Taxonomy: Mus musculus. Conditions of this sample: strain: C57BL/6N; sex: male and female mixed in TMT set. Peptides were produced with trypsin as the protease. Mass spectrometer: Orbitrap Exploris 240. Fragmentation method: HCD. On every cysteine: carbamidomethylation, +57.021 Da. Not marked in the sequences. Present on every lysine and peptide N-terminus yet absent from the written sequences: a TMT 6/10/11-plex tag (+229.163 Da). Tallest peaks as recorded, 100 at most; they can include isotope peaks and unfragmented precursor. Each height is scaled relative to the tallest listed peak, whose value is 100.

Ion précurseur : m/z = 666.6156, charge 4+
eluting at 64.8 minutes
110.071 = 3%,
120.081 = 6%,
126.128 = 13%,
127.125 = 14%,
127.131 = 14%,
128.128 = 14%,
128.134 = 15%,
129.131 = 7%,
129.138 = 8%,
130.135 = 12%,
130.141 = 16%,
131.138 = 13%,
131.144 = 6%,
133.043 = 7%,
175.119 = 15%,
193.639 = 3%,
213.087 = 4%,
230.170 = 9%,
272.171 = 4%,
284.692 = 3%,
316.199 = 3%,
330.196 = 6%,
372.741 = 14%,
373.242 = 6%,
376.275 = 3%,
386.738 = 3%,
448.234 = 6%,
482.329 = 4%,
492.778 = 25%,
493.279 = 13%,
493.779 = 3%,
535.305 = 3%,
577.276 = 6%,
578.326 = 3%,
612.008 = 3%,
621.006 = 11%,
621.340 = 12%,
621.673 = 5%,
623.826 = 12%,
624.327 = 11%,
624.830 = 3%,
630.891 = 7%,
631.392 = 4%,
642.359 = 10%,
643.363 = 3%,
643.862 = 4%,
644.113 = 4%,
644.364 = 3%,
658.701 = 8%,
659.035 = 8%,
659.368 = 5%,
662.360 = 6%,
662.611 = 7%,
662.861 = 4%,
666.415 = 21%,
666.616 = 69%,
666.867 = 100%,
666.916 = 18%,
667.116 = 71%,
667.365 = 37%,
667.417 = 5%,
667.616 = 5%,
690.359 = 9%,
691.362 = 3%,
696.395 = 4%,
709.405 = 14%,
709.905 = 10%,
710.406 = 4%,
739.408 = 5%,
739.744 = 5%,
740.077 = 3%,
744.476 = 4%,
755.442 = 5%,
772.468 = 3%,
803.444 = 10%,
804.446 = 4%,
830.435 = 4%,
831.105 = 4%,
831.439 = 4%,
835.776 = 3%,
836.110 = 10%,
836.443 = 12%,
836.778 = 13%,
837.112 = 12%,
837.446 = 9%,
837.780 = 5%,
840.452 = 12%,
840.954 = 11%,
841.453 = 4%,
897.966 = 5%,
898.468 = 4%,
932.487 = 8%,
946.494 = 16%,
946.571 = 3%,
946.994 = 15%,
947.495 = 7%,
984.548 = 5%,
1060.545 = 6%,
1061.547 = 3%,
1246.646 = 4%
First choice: RLCLPDFDKQELLECIR, very strong, 99%
Modified residues: only the fixed ones; Molecular formula: C111[13C]8H197N29[15N]2O33S2; Calculated monoisotopic mass: 2662.4341 Da; Precursor error: -0.3 ppm; Backbone bonds with an ion: 13 of 16; Observed mass: 2662.433 Da; Residues whose order the peaks leave open: L2-C3, F7-D8, C15-I16
Peak identities: 666.867 is parent^4+ 13C | 667.116 is parent^4+ 13C2 | 666.616 is parent^4+ | 667.365 is parent^4+ 13C3 | 492.778 is b6^2+ | 946.494 is y13^2+ | 130.141 is reporter ion | 175.119 is y1 | 946.994 is y13^2+ 13C | 128.134 is reporter ion | 128.128 is reporter ion | 127.131 is reporter ion | 709.405 is y9^2+ | 127.125 is reporter ion | 126.128 is reporter ion | 493.279 is b6^2+ 13C | 131.138 is reporter ion | 621.340 is b11^3+ 13C | 623.826 is b8^2+ | 840.452 is y11^2+ | 130.135 is reporter ion | 840.954 is y11^2+ 13C | 621.006 is b11^3+ | 624.327 is b8^2+ 13C | 803.444 is y6 | 709.905 is y9^2+ 13C | 642.359 is b3-NH3 | 230.170 is intact tag | 690.359 is y5 | 129.138 is reporter ion | 658.701 is b12^3+ | 932.487 is y7 | 659.035 is b12^3+ 13C | 129.131 is reporter ion | 133.043 is imm C(cam) | 947.495 is y13^2+ 13C2 | 662.611 is parent-NH3^4+ 13C | 131.144 is reporter ion | 577.276 is y4 | 330.196 is b3^2+ | 1060.545 is y8 | 120.081 is imm F | 448.234 is y3 | 662.360 is parent-NH3^4+ | 621.673 is b11^3+ 13C2 | 984.548 is b6 | 897.966 is y12^2+ | 659.368 is b12^3+ 13C2 | 755.442 is b4-NH3 | 739.744 is b14^3+ 13C | 739.408 is b14^3+ | 744.476 is a4 | 696.395 is b13^3+ | 1246.646 is b8 | 841.453 is y11^2+ 13C2 | 662.861 is parent-NH3^4+ 13C2 | 482.329 is b2-NH3 | 213.087 is int(PD) | 710.406 is y9^2+ 13C2 | 898.468 is y12^2+ 13C | 804.446 is y6 13C | 624.830 is b8^2+ 13C2 | 386.738 is b4^2+ | 193.639 is b1^2+ | 691.362 is y5 13C | 493.779 is b6^2+ 13C2 | 740.077 is b14^3+ 13C2 | 535.305 is b9^3+ | 772.468 is b4 | 1061.547 is y8 13C | 643.363 is b3-NH3 13C